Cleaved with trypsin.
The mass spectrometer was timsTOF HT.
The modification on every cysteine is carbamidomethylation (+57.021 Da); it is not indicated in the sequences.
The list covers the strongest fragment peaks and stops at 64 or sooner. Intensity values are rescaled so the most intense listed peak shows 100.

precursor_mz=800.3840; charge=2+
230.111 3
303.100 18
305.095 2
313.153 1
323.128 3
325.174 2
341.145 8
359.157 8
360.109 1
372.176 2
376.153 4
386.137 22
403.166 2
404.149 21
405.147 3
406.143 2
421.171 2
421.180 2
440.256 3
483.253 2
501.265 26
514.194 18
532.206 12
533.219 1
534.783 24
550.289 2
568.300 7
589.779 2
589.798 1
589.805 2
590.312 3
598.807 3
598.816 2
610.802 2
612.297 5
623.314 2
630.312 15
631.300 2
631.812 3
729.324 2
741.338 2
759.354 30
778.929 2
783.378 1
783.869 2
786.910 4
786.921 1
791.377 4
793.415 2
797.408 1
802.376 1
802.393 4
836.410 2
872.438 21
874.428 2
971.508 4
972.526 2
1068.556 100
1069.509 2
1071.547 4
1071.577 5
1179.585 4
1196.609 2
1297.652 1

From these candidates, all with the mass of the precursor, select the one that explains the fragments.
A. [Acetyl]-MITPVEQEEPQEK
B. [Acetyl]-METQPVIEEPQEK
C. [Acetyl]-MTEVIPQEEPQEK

B.

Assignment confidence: 0.99
Annotated peaks:
  230.111 internal TQ
  303.100 b2
  341.145 internal ETQ-18
  359.157 internal ETQ
  372.176 internal IEE
  376.153 a3
  386.137 b3-18
  404.149 b3
  483.253 y4-18
  501.265 y4
  514.194 b4-18
  532.206 b4
  534.783 y9^2+
  568.300 internal PVIEE
  589.805 y10-18^2+
  598.807 y10^2+
  612.297 y5-18
  630.312 y5
  741.338 y6-18
  759.354 y6
  791.377 precursor-18^2+
  872.438 y7
  971.508 y8
  1068.556 y9
  1179.585 y10-17
  1196.609 y10
  1297.652 y11